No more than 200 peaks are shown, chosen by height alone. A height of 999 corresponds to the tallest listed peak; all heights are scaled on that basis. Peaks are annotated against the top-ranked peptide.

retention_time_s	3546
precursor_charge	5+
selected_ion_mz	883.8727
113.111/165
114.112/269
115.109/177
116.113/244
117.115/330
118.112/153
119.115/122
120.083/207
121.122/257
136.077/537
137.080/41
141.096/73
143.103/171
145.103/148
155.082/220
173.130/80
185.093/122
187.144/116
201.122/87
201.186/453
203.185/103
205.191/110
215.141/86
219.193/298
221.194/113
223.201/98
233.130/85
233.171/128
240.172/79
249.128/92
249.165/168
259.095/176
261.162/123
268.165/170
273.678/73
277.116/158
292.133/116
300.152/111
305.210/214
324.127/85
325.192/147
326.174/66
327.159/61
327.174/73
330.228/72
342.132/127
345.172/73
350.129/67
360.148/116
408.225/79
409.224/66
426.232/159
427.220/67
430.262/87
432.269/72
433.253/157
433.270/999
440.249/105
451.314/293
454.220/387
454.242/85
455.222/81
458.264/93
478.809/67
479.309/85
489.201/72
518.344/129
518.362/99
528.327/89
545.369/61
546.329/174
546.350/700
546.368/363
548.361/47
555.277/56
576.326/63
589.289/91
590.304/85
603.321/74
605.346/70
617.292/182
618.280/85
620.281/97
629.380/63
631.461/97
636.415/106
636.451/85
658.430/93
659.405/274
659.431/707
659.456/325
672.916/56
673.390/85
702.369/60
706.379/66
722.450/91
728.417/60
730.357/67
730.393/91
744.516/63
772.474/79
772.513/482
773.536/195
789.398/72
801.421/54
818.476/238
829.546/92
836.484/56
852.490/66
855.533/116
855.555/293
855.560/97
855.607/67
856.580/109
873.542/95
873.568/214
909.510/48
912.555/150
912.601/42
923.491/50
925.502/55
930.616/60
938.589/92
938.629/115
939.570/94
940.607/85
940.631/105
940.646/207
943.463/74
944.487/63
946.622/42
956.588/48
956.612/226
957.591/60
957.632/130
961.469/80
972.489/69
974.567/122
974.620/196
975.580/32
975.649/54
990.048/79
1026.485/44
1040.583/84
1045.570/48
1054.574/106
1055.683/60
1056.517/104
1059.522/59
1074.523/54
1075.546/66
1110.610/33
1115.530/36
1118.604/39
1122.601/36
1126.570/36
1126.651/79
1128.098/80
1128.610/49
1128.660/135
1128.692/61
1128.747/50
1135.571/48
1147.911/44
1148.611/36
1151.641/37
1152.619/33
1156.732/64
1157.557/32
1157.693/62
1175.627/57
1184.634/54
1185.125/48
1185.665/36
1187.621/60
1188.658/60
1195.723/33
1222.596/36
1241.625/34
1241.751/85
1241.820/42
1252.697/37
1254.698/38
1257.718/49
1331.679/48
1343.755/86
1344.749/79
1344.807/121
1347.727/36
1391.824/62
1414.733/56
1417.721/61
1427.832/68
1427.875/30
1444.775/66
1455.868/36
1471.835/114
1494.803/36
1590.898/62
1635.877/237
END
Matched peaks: y(1) +K(+304.21) 451.314, y(3) +GK(+304.21) 940.646, y(4) +D 1055.683, y(4)^2 528.327, y(5) +T 1156.732, y(6)^2 +T 629.380, y(7) +S 1344.807, y(9)^2 +YQ 818.476, y(12)^2 +ETL 990.048, y(13)^2 +E 1054.574, y(14)^2 +F 1128.098, y(15)^2 +L 1184.634, y(21)^2 1494.803, b(1) +(+304.21)-Q 433.270, b(2) +L 546.350, b(3) +L 659.431, b(4) +L 772.513, b(5) +T 873.568, b(6) +T 974.620, b(8) +PG 1128.692, b(9) +L 1241.751, b(11) +GE 1427.832, b(12) +Y 1590.898, y(8)-NH3^2 728.417, y(13)-H2O^2 1045.570, y(15)-H2O^2 1175.627, y(19)-H2O^2 1347.727, y(24)-NH3^2 1635.877, b(5)-H2O 855.560, b(6)-H2O 956.612, b(6)-NH3 957.591, a(2) 518.362, a(6) 946.622, internal PGL 268.165, internal TTP 300.152, internal PGLGEY 617.292, immonium Y 136.077, cleaved tag 305.210, reporter ion 113.111, reporter ion 114.112, reporter ion 115.109, reporter ion 116.113, reporter ion 117.115, reporter ion 118.112, reporter ion 119.115, reporter ion 121.122, immonium Y iso1 137.080
ID: (+304.21)-QLLLTTPGLGEYISGSILFEETLYQSTTDGK(+304.21)K(+304.21) (0.90)
Precursor error: -23.1 ppm
Share of listed intensity explained: 39%
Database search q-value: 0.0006
Protein match: Fructose-bisphosphate aldolase (Ahy_B09g099913, A0A444XV97)
Observed mass: 4414.327 Da
Order not shown by the fragments: P7-G8, G10-E11, I13-I17, E21-L23, Y24-Q25, G30-K31

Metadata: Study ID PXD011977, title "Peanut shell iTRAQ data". The biological source of the sample is Arachis hypogaea. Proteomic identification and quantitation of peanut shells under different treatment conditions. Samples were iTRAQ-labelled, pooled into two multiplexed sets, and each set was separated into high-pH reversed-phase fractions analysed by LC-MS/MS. Recorded for this sample: run type: fraction series; material: shell; extract: high-pH reversed-phase peptide fraction; itraq channels: mixed treatment conditions. The digest was prepared with trypsin. Source instrument: TripleTOF 5600.